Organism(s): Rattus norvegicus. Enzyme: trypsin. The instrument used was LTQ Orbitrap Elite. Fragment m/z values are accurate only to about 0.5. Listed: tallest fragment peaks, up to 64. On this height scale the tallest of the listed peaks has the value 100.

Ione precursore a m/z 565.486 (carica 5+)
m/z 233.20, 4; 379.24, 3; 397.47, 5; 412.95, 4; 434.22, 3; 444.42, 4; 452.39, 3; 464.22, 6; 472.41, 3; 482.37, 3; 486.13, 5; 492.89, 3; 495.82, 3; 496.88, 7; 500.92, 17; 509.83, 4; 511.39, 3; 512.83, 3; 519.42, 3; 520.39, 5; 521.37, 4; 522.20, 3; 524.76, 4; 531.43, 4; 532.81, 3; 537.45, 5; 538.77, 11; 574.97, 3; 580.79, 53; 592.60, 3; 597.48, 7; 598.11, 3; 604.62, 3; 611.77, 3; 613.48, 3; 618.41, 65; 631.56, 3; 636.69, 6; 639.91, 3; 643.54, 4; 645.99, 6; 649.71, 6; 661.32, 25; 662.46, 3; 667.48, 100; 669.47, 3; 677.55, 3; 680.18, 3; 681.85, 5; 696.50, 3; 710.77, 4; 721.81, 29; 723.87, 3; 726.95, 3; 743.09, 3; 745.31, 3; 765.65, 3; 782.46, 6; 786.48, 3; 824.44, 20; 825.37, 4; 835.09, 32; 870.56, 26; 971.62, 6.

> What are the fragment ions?
667.48 y5, 782.46 y6 +D, 743.09 y13 2+, 786.48 y14 2+ +S, 835.09 y15 2+ +P, 870.56 y16 2+ +A, 580.79 y16 3+, 618.41 y17 3+ +I, 721.81 y19 3+ +YF, 661.32 b5, 824.44 b6 +Y, 662.46 b5 isotope, 825.37 b6 isotope

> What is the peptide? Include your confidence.
  VQC(+57.02)C(+57.02)LYFIAPSGHGLKPLDIEFMK - almost certain

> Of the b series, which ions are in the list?
b5 and b6.